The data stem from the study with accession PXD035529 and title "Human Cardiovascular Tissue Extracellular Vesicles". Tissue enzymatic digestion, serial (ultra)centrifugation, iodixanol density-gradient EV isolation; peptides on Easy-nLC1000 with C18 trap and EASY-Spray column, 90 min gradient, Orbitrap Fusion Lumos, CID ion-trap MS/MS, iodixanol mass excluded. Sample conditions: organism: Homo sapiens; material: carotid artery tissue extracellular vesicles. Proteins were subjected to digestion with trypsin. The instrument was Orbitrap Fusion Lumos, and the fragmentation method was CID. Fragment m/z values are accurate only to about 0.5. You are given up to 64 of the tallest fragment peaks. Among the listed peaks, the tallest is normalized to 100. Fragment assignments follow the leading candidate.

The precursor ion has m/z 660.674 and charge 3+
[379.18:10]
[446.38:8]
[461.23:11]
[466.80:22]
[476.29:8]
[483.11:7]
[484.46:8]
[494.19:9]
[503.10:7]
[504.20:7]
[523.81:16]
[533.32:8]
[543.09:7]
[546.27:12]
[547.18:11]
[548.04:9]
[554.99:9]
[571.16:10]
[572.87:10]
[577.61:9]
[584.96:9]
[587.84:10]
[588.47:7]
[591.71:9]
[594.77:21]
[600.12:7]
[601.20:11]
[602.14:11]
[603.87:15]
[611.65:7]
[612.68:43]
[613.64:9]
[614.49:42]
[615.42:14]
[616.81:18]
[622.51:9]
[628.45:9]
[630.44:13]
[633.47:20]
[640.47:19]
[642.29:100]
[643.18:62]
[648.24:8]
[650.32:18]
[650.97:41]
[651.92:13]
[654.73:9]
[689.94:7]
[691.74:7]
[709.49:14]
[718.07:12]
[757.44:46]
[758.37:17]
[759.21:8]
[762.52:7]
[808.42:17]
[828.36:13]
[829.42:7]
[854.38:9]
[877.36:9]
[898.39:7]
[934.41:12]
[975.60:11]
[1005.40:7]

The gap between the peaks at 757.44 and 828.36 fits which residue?
A gap of 70.92 fits alanine (A), residue mass 71.04.

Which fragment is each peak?
476.29 y4, 757.44 y7 +PLA, 828.36 y8 +A, 975.60 y9 +F, 523.81 y10++ +A, 588.47 y11++ +E, 934.41 b9, 1005.40 b10 +A, 503.10 b10++, 612.68 b12++ +FA, 642.29 y6-H2O, 654.73 p-H2O+++, 758.37 y7 isotope, 829.42 y8 isotope

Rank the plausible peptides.
  NAFNSLASEAFAPLADTLK	0.99

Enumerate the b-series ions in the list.
b9, b10 and b12.

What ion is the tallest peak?
The signal at m/z 642.29 corresponds to y6-H2O, namely the last 6 residues (LADTLK), charge 1+ after loss of water.

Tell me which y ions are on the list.
y4, y7, y8, y9, y10 and y11.

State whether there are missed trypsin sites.
It has none.